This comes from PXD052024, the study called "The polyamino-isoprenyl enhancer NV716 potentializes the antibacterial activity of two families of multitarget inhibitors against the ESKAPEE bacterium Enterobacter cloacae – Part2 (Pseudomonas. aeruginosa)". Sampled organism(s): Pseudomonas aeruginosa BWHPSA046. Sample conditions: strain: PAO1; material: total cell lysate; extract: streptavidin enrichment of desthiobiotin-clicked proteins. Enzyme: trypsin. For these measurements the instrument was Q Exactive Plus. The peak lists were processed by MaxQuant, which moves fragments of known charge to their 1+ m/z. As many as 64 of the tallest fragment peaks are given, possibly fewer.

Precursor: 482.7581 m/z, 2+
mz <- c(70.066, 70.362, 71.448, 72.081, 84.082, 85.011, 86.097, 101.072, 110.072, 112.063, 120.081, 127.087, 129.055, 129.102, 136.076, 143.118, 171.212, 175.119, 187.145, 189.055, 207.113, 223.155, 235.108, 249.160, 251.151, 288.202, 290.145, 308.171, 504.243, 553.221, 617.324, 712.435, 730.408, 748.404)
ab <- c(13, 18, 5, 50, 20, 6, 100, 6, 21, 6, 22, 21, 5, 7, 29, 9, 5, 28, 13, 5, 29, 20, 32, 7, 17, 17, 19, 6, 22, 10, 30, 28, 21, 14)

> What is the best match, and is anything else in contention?
AYLIVDDR
Conf.: very high

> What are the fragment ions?
* 72.081 = imm. V
* 86.097 = imm. L/I
* 136.076 = imm. Y
* 175.119 = y1
* 207.113 = a2
* 235.108 = b2
* 290.145 = y2
* 504.243 = y4
* 617.324 = y5
* 730.408 = y6

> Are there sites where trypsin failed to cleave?
None were missed.

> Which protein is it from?
DUF4136 domain-containing protein (CAZ10_02555, A0A072ZKQ8), residues 91 to 98 (other genes whose proteins hold it: 2).

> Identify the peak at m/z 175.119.
For m/z 175.119, the assignment is y1: the last residue (R), charge 1+.